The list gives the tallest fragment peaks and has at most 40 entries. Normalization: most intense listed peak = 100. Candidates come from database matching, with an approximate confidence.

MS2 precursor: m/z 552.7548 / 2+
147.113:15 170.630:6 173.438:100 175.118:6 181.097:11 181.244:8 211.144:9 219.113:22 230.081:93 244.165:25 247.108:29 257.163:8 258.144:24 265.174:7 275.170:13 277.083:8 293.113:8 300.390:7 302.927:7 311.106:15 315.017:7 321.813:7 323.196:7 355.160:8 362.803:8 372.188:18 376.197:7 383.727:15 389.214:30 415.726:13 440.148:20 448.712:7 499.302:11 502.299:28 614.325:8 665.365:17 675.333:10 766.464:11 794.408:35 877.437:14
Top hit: YM[+15.9949]EYINQK (confidence 99%)
PTMs: oxidation on M2; Calculated monoisotopic mass: 1103.4957 Da; Matched intensity: 38%; Bond coverage: 6 of 7; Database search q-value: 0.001; Neutral mass: 1103.495 Da
Annotated peaks:
y6+ 794.408
y3+ 389.214
b2-CH4SO+ 247.108
y4+ 502.299
y2-NH3+ 258.144
b3+ 440.148
y3-NH3+ 372.188
y5+ 665.365
b2+ 311.106
y1+ 147.113
y7-CH4SO+ 877.437
y2+ 275.170
y2-H2O+ 257.163

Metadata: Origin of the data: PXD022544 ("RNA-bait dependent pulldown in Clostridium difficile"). Sampled organism(s): Clostridioides difficile 630. Protein digestion was performed with trypsin. Instrument used: Orbitrap Fusion. Fragmentation used: HCD.